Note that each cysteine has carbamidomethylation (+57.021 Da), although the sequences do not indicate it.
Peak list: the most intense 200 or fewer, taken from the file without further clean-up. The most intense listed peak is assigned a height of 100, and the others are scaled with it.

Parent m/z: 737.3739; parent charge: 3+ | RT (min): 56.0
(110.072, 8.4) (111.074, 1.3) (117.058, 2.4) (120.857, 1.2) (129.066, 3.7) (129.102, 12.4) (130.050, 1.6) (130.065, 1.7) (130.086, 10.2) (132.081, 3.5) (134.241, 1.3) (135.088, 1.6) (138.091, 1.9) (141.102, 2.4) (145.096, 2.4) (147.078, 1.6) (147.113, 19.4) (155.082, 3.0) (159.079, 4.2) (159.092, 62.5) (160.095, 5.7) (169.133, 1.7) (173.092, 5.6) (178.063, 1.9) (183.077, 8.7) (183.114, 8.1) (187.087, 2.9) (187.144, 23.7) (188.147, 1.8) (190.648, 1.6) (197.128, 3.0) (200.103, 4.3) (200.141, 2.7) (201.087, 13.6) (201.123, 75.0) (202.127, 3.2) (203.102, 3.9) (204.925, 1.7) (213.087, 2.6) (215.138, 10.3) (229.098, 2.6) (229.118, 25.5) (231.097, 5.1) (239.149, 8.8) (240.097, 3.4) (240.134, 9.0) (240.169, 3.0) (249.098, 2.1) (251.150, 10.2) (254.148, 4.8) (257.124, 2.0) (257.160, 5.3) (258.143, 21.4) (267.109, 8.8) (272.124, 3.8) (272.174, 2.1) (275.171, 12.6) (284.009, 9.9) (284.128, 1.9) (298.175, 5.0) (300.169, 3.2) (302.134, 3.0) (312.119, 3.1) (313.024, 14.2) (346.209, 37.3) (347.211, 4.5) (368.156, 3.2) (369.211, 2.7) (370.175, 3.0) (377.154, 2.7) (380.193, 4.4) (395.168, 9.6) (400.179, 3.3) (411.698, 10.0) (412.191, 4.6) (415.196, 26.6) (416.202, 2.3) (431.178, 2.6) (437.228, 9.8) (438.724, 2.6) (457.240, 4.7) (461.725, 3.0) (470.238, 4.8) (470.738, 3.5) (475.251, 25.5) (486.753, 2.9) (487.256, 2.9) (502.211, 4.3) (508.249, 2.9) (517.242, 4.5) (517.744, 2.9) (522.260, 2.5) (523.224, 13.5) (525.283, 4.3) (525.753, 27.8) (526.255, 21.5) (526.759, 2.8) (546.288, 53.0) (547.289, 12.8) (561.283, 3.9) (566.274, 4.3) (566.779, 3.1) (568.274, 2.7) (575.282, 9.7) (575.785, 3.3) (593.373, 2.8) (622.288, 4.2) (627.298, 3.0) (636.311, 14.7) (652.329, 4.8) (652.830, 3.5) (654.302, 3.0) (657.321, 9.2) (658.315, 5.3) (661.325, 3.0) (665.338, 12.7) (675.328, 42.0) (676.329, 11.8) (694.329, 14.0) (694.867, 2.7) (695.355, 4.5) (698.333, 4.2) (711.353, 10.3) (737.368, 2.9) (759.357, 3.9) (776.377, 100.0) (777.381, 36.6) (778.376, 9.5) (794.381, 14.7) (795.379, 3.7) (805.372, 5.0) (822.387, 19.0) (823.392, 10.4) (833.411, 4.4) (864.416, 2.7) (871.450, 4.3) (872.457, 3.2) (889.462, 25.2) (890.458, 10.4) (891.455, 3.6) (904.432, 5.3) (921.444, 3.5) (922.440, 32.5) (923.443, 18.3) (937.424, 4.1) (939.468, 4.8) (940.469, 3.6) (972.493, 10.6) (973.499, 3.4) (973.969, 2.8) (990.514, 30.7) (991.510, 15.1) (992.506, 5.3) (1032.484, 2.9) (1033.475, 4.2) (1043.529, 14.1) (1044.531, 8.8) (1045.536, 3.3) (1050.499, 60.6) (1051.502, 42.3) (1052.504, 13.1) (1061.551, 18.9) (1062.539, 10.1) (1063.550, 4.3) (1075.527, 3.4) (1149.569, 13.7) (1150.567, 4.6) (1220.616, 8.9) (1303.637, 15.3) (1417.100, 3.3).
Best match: DLWIHEQQVATLTEAEAQK - almost certain, 99%
Formula: C97H152N26O33
Cleavages seen: 16 of 18
Taxon: Homo sapiens
Fragment matches:
ion	m/z
y(1)	147.113
y(2)	275.171
y(2)++	138.091
y(3)	346.209
y(4)	475.251
y(5)	546.288
y(6)	675.328
y(7)	776.377
y(8)	889.462
y(9)	990.514
y(10)	1061.551
b(2)	229.118
b(3)	415.196
b(5)	665.338
b(6)	794.381
b(7)	922.440
b(7)++	461.725
b(8)	1050.499
b(8)++	525.753
b(9)	1149.569
b(9)++	575.282
b(10)	1220.616
b(11)++	661.325
y(1)-H2O	129.102
y(1)-NH3	130.086
y(2)-H2O	257.160
y(2)-NH3	258.143
y(4)-H2O	457.240
y(6)-H2O	657.321
y(7)-NH3	759.357
y(8)-H2O	871.450
y(9)-H2O	972.493
y(9)-H2O++	486.753
y(10)-H2O	1043.529
y(15)-NH3++	833.411
b(7)-H2O	904.432
b(8)-NH3	1033.475
b(8)-NH3++	517.242
b(11)-H2O	1303.637
b(11)-H2O++	652.329
a(2)	201.123
int. AT-CO	145.096
int. AT-H2O	155.082
int. AT	173.092
int. EA-H2O	183.077
int. TL-CO	187.144
int. TL-H2O	197.128
int. AQ	200.103
int. EA	201.087
int. TE-CO	203.102
int. TE-H2O	213.087
int. TL	215.138
int. TE	231.097
int. HE-H2O	249.098
int. IH	251.150
int. QQ	257.124
int. HE	267.109
int. AEA	272.124
int. LW-CO	272.174
int. LW	300.169
int. TEA	302.134
int. HEQ-H2O	377.154
int. IHE	380.193
int. HEQ	395.168
int. AEAQ	400.179
int. TEAE	431.178
int. WIH	437.228
int. IHEQ	508.249
int. HEQQ	523.224
int. WIHE	566.274
H immonium	110.072
W immonium	159.092
H immonium iso1	111.074
W immonium iso1	160.095
int. TL-CO iso1	188.147
a(2) iso1	202.127
y(3) iso1	347.211
b(3) iso1	416.202
y(9)-H2O++ iso1	487.256
b(8)-NH3++ iso1	517.744
b(8)++ iso1	526.255
b(8)++ iso2	526.759
y(5) iso1	547.289
b(9)++ iso1	575.785
b(11)-H2O++ iso1	652.830
y(6) iso1	676.329
y(7) iso1	777.381
b(6) iso1	795.379
y(8)-H2O iso1	872.457
y(8) iso1	890.458
y(8) iso2	891.455
b(7) iso1	923.443
y(9)-H2O iso1	973.499
y(9) iso1	991.510
y(9) iso2	992.506
y(10)-H2O iso1	1044.531
y(10)-H2O iso2	1045.536
b(8) iso1	1051.502
b(8) iso2	1052.504
b(9) iso1	1150.567

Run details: Taxon: Homo sapiens. Peptides were generated by digestion with trypsin. Peptides were fragmented with HCD.